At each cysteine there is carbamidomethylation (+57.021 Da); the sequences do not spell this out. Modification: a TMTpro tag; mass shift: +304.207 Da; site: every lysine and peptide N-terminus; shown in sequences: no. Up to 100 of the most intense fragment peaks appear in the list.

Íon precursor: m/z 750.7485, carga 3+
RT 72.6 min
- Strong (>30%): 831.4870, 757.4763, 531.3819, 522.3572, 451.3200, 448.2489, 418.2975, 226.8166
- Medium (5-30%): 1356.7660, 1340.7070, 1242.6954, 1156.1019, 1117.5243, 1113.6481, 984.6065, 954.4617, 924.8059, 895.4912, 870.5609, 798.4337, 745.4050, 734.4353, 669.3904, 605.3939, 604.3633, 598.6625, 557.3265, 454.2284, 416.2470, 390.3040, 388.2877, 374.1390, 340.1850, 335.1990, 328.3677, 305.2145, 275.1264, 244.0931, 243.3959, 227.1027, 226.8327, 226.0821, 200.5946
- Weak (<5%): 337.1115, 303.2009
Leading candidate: ILPELNEQNPEM(+15.99)AK
Confidence in the match: 99%
Could also be: none found
Elemental formula: C86[13C]14H166N20[15N]4O31S
Calculated mass: 2249.2223 Da
Precursor mass error: +0.6 ppm
Intensity explained: 73%
Residues whose order the peaks leave open: P3-E4, Q8-N9
Ion assignments: 531.3819 = b2; 757.4763 = b4; 451.3200 = y1; 418.2975 = b1; 522.3572 = y2; 448.2489 = y5 2+; 831.4870 = y5-CH4SO; 895.4912 = y5; 669.3904 = y3; 870.5609 = b5; 605.3939 = y3-CH4SO; 305.2145 = cleaved tag; 984.6065 = b6; 416.2470 = y5-CH4SO 2+; 227.1027 = PE internal; 374.1390 = PEM(+15.99) internal; 1113.6481 = b7; 734.4353 = y4-CH4SO; 390.3040 = a1; 226.0821 = NE-H2O internal; 454.2284 = PELN internal; 244.0931 = NE internal; 798.4337 = y4; 335.1990 = y3 2+; 340.1850 = LPE internal; 303.2009 = y3-CH4SO 2+

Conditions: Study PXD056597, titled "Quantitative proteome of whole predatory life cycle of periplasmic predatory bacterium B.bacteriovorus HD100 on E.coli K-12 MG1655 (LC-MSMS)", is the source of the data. Material from Bdellovibrio bacteriovorus HD100 was analysed. Sample conditions: strain: HD100 and K-12 MG1655; material: cell pellet; genotype: wild type; medium: Ca/HEPES buffer. Digestion of the proteins employed trypsin. Which instrument? Orbitrap Fusion Lumos.